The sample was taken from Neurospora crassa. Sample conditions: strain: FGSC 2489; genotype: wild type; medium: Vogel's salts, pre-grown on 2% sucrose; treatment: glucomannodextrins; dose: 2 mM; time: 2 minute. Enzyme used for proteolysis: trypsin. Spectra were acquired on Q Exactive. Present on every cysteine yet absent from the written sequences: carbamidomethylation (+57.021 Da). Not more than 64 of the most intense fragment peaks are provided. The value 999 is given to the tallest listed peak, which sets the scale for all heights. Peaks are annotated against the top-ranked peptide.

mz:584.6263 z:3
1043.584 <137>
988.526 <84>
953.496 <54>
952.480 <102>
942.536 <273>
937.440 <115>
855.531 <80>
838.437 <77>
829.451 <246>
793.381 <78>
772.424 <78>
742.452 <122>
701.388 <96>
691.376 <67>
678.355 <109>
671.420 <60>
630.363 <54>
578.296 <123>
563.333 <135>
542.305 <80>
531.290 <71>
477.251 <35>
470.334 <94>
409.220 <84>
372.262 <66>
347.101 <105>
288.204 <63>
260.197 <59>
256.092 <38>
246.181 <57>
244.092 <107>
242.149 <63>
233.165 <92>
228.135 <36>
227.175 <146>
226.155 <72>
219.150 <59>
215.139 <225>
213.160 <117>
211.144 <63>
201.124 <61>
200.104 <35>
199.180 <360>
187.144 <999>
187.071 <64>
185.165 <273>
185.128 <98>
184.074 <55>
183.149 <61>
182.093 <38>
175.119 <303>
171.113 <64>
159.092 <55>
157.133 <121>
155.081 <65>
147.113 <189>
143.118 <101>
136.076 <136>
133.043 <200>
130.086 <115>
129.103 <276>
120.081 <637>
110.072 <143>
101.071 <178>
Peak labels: immonium F (120.08) | y1 (175.12) | immonium C(cam) (133.04) | immonium Q (101.07) | y4 (563.33) | y8 (937.44) | y5 (678.36) | b4 (542.31) | y6 (793.38) | y2 (288.20) | immonium W (159.09)
Candidate sequences: {"KNWIICGSDDFQIR": "near certain"}
Modifications: only the fixed ones
Chemical formula: C77H118N22O23S
Matched intensity: 23%
Backbone bonds with an ion: 7 of 13
Species: Neurospora crassa